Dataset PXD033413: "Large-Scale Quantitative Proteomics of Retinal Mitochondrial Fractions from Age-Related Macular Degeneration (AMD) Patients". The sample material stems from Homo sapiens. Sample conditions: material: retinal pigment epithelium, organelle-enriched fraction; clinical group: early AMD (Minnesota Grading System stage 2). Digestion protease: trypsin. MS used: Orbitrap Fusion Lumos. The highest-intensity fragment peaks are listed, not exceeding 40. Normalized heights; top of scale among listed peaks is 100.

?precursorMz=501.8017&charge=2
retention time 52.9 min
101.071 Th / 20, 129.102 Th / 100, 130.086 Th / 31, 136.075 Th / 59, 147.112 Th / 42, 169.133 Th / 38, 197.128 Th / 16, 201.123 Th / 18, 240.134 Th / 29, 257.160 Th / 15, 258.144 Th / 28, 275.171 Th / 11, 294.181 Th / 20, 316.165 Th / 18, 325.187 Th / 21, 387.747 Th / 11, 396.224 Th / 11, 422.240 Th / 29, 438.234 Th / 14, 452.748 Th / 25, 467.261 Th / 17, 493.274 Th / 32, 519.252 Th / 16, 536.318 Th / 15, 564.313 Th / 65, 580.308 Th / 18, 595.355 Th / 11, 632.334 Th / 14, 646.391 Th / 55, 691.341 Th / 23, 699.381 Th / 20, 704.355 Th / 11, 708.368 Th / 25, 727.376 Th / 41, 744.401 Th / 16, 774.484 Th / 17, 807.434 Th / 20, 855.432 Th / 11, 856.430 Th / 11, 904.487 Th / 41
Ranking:
- VEKPFAIAK	99%
Modified residues: none | Elemental formula: C48H79N11O12 | Calculated monoisotopic mass: 1001.5910 Da | Mass error: -2.1 ppm | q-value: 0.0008 | Protein match: Peptidyl-prolyl cis-trans isomerase B (PPIB, P23284) | Residues: 207-215 | Taxon: Homo sapiens | Measured neutral mass: 1001.589 Da
Fragment assignments:
147.112 → y1
275.171 → y5++
646.391 → y6
774.484 → y7
387.747 → y7++
129.102 → y1-H2O
130.086 → y1-NH3
201.123 → a2